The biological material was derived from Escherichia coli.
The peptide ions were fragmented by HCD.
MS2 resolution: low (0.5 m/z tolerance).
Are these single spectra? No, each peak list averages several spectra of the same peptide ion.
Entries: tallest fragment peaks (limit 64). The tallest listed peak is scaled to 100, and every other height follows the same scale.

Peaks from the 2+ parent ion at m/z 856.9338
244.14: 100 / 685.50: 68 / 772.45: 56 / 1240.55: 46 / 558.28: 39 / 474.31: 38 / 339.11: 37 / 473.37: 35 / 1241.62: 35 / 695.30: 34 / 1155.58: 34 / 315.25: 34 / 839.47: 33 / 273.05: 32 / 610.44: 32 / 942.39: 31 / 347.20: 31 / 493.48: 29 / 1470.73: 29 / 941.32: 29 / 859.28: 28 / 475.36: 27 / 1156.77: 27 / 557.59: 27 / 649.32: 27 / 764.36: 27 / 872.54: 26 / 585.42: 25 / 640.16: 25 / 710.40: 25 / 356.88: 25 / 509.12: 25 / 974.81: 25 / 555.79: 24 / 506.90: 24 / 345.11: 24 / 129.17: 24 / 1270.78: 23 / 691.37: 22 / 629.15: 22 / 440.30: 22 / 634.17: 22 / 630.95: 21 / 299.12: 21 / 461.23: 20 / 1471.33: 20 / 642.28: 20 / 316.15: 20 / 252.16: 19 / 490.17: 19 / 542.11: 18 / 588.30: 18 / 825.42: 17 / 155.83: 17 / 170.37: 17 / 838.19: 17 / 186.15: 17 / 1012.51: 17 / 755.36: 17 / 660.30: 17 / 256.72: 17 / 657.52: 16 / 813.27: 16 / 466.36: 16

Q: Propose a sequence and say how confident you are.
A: GKEQDHFVALDTQPK
Estimated confidence: confident, 99%
Not ruled out: none

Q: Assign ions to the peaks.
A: 129.17 = y1-18, 186.15 = b2, 244.14 = y2, 315.25 = b3, 473.37 = y4, 506.90 = b9(2+), 558.28 = b5, 588.30 = y5, 695.30 = b6, 755.36 = y7-17 or y13-18(2+), 764.36 = y13(2+), 772.45 = y7, 825.42 = b7-17, 941.32 = b8, 1012.51 = b9, 1155.58 = y10, 1156.77 = y10 isotope, 1240.55 = b11, 1241.62 = b11 isotope, 1270.78 = y11

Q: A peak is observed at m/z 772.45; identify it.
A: Ion: y7. m/z: 772.45. Corresponds to the last 7 residues (ALDTQPK), charge 1+.